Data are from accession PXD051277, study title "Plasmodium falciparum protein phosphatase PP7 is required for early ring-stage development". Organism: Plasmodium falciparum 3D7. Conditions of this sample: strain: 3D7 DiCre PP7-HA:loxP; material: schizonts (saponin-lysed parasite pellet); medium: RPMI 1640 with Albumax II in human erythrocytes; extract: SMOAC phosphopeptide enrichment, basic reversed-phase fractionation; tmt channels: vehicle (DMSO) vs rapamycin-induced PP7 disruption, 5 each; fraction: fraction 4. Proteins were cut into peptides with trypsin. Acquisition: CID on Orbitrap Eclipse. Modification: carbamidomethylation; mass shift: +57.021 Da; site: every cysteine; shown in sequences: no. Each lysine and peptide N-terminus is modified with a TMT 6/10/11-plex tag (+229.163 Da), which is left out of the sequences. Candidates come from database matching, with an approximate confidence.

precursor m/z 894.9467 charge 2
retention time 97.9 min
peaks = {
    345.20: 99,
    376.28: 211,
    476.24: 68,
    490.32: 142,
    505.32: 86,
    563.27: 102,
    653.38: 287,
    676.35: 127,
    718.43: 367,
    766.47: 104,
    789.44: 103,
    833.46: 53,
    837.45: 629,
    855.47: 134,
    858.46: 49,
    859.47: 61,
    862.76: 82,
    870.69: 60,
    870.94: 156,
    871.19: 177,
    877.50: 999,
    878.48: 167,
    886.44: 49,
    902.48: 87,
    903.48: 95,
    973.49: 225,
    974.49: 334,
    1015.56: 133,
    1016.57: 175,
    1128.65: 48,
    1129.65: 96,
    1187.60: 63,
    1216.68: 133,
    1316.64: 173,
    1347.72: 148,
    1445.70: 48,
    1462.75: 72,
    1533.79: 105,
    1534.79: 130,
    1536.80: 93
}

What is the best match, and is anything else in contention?
* DMSLIS[+79.9663]DNVEK | firm

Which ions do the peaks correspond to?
{"b1": 345.20, "y1": 376.28, "b2": 476.24, "y2": 505.32, "b3": 563.27, "b4": 676.35, "y4": 718.43, "b5": 789.44, "y5": 833.46, "b6-H3PO4": 858.46, "y6-H3PO4": 902.48, "y6-H3PO4 M+1": 903.48, "b7-H3PO4": 973.49, "y7-H3PO4": 1015.56, "y8-H3PO4": 1128.65}

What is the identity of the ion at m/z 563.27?
The peak at m/z 563.27 belongs to b3, i.e. the first 3 residues (DMS), charge 1+.